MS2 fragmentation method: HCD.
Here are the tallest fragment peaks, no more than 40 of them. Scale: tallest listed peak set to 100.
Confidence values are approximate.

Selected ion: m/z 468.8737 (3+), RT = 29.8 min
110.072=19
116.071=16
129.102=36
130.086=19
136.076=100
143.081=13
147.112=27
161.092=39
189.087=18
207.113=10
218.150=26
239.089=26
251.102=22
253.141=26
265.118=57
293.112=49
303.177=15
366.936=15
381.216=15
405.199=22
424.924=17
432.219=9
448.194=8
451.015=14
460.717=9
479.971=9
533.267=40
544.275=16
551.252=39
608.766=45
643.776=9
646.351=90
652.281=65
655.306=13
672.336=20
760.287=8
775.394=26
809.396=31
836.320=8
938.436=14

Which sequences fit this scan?
1. TSDYEHQYYAK 0.99

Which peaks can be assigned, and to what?
110.072: H immonium
129.102: y_1-H2O
130.086: y_1-NH3
136.076: Y immonium
147.112: y_1
161.092: a_2
189.087: b_2
218.150: y_2
265.118: int YE-CO
293.112: int YE
381.216: y_3
405.199: y_6(2+)
460.717: y_7-H2O(2+)
544.275: y_4
551.252: y_8(2+)
608.766: y_9(2+)
652.281: y_10(2+)
655.306: y_5-NH3
672.336: y_5
809.396: y_6
938.436: y_7